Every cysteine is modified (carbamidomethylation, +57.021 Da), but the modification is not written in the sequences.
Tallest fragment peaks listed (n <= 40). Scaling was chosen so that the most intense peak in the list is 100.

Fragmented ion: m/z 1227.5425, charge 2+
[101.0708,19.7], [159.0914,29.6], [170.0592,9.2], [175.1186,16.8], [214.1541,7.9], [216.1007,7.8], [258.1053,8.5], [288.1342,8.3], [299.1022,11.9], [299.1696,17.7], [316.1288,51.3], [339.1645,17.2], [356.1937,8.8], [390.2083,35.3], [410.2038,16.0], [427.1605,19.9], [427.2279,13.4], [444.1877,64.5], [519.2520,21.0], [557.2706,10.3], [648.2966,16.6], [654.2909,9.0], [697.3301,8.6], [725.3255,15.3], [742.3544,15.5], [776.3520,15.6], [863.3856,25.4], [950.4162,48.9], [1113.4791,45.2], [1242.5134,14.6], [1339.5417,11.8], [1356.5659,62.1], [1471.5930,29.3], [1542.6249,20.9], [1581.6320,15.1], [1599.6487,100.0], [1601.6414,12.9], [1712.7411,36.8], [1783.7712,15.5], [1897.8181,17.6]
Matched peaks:
175.1186  y1
390.2083  y3
519.2520  y4
648.2966  y5
776.3520  y6
863.3856  y7
950.4162  y8
1113.4791  y9
1242.5134  y10
1356.5659  y11
1471.5930  y12
1542.6249  y13
1599.6487  y14
1712.7411  y15
1783.7712  y16
1897.8181  y17
316.1288  b2
444.1877  b3
557.2706  b4
742.3544  b6
1339.5417  y11-NH3
1581.6320  y14-H2O
427.1605  b3-NH3
654.2909  b5-NH3
725.3255  b6-NH3
288.1342  a2
299.1696  internal-INA
356.1937  internal-QIN
427.2279  internal-QINA
101.0708  immonium Q
159.0914  immonium W
Hits:
1. WEQINALGADNEYSSQEESQR (0.99)
Mass error: -1.1 ppm
Share of listed intensity explained: 89%
Cleavages seen: 18 of 20
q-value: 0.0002
Measured neutral mass: 2453.070 Da
Order taken from the database: W1-E2, S19-Q20

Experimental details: Proteins were cut into peptides with trypsin. Analysis was carried out on Orbitrap Fusion Lumos.